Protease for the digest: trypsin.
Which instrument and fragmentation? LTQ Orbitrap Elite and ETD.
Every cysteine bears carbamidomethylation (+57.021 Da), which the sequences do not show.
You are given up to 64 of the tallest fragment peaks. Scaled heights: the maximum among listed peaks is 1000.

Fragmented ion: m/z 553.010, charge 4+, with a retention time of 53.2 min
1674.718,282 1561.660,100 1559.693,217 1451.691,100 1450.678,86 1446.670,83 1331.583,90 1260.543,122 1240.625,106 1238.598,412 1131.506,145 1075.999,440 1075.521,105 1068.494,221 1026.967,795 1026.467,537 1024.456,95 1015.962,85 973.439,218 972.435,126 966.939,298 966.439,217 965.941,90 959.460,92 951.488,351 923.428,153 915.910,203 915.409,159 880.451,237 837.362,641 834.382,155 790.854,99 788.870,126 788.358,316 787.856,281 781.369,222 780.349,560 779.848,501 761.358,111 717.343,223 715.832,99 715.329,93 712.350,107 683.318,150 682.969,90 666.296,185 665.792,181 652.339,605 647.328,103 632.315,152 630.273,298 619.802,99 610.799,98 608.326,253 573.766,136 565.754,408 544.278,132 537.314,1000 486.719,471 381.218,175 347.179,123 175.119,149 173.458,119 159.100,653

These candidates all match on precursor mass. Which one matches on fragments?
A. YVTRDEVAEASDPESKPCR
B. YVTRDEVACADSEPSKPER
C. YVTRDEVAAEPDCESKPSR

Option A, YVTRDEVAEASDPESKPCR. Counting the matched c and z ions gives 20 for A, 15 for B and 15 for C.

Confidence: 0.99
Peak identities: 175.12: y1, 647.33: y5, 159.10: z1, 544.28: z4, 972.44: z8, 486.72: z8^2, 565.75: z10^2, 630.27: z11^2, 665.79: z12^2, 715.33: z13^2, 779.85: z14^2, 837.36: z15^2, 915.41: z16^2, 965.94: z17^2, 537.31: c4, 652.34: c5, 880.45: c7, 951.49: c8, 1238.60: c11, 619.80: c11^2, 1450.68: c13, 1026.47: c18^2, 632.32: z5+1, 761.36: z6+1, 973.44: z8+1, 1131.51: z10+1, 1260.54: z11+1, 1331.58: z12+1, 1559.69: z14+1, 1674.72: z15+1, 666.30: z12^2+i, 715.83: z13^2+i, 780.35: z14^2+i, 915.91: z16^2+i, 1026.97: c18^2+i, 1451.69: c13+i